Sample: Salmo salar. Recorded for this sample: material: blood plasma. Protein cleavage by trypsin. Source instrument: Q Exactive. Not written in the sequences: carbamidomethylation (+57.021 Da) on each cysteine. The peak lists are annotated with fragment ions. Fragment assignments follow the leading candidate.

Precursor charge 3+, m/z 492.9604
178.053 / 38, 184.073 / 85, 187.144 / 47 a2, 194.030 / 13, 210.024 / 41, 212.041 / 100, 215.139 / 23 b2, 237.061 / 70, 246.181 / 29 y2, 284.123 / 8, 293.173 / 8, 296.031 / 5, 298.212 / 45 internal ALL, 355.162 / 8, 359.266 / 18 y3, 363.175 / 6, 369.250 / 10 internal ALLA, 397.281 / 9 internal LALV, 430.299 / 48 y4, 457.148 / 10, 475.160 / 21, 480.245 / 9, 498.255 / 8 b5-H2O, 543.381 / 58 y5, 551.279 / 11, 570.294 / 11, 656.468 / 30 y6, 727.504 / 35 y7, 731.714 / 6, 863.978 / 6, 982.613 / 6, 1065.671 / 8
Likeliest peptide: TLEATAYALLALVK (99%)
Formula: C69H117N15O20
Calculated monoisotopic mass: 1475.8599 Da
Precursor error: -0.4 ppm
Bonds covered: 7 of 13
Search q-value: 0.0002
Measured neutral mass: 1475.859 Da
Termini: one end was not made by the enzyme